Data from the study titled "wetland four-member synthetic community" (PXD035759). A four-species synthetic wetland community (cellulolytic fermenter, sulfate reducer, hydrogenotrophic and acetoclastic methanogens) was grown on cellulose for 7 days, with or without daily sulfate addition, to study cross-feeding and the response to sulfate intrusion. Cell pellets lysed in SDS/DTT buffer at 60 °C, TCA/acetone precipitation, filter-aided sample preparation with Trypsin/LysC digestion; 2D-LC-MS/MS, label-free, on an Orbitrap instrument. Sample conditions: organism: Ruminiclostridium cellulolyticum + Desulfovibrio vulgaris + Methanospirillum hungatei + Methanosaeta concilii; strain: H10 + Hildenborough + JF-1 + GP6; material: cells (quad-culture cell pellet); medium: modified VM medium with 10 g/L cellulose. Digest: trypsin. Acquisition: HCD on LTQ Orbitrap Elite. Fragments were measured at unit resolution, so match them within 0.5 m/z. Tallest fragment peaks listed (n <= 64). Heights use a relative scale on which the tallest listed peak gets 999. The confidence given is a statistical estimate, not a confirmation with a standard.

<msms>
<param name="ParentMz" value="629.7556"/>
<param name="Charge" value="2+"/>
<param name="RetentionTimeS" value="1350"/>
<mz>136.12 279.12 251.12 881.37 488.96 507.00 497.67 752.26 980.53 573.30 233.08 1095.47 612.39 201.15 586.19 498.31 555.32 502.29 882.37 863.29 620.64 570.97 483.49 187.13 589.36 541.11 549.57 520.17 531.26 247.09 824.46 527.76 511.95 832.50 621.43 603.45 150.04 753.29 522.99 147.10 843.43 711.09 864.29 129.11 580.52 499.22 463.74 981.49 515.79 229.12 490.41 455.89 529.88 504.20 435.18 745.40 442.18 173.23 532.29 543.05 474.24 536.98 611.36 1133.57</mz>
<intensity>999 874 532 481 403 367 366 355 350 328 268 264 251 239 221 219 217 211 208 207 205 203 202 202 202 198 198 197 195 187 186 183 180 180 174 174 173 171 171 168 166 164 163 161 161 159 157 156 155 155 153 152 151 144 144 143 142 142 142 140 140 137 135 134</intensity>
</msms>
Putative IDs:
* YDVEYSHTNM (firm, 99%)
Chemical formula: C54H75N13O20S
Explained intensity: 32%
Backbone bonds with an ion: 7 of 9
Precursor neutral mass: 1257.497 Da
Residues whose order the peaks leave open: H7-N9
Peaks accounted for: 279.12 b2; 251.12 a2; 881.37 y7; 507.00 b4; 752.26 y6; 980.53 y8; 1095.47 y9; 502.29 y4; 882.37 y7 13C; 620.64 parent-H2O²⁺; 589.36 y5; 247.09 y2-NH3; 150.04 y1; 753.29 y6 13C; 981.49 y8 13C